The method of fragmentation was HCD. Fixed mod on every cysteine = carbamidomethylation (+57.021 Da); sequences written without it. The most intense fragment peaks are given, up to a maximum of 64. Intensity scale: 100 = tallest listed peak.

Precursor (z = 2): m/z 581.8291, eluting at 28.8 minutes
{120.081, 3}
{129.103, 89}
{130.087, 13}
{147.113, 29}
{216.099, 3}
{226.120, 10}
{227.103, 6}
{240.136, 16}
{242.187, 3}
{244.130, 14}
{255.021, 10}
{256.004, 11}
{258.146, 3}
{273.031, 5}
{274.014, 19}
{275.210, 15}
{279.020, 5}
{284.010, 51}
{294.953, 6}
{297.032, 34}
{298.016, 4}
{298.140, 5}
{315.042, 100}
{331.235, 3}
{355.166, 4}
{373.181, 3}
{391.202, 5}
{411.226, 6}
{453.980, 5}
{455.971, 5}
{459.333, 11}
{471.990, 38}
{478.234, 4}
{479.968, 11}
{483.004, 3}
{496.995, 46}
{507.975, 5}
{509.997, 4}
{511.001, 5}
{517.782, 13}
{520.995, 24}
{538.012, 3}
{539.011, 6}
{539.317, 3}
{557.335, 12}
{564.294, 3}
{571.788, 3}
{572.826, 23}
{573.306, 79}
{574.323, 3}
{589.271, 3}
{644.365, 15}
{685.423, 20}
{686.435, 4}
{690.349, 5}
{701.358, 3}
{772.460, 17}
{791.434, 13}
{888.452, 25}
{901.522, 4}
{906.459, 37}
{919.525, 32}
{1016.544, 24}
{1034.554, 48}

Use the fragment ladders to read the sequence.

Neutral precursor mass: 1161.644 Da, from m/z 581.8291 at charge 2+.

y series from the C-terminal end, starting value H2O + H+ (19.018):
y1 147.113: +128.095 = K
y2 275.210: +128.097 = K
y4 459.333: +184.123 = a gap consistent with A + L/I
y6 685.423: +226.090 = a gap consistent with E + P
y7 772.460: +87.037 = S
y8 919.525: +147.065 = F
y9 1034.554: +115.029 = D
Mass difference, last y ion to MH+: 128.10 = K

b ladder as read from the N-terminus, with a proton (1.007) as the base:
b2 244.130: +243.123 = a gap consistent with D + K, or R + S
b3 391.202: +147.072 = F
b4 478.234: +87.032 = S
b? 888.452: +410.218 = a gap, not read here
b? 1016.544: +128.092 = K
End of the b ladder to MH+ - H2O: 128.10 = K

Result: KDFS[226.090 Da][184.123 Da]KK, incomplete where a mass is shown.

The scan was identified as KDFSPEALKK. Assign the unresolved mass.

226.090 = PE (calculated 226.095)
184.123 = AL (calculated 184.121)
Calculated mass 1161.639 Da; observed 1161.644 Da.

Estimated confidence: 0.99
Peak annotations:
F immonium: 120.08
y1-H2O: 129.10
y1-NH3: 130.09
y1: 147.11
b2-H2O: 226.12
b2-NH3: 227.10
b2: 244.13
y2: 275.21
int. PEA: 298.14
b3: 391.20
int. PEAL: 411.23
y4: 459.33
b4: 478.23
y9(2+): 517.78
int. PEALK: 539.32
parent-H2O(2+): 572.83
y6: 685.42
y7: 772.46
b8: 888.45
y8-H2O: 901.52
y8: 919.53
b9: 1016.54
y9: 1034.55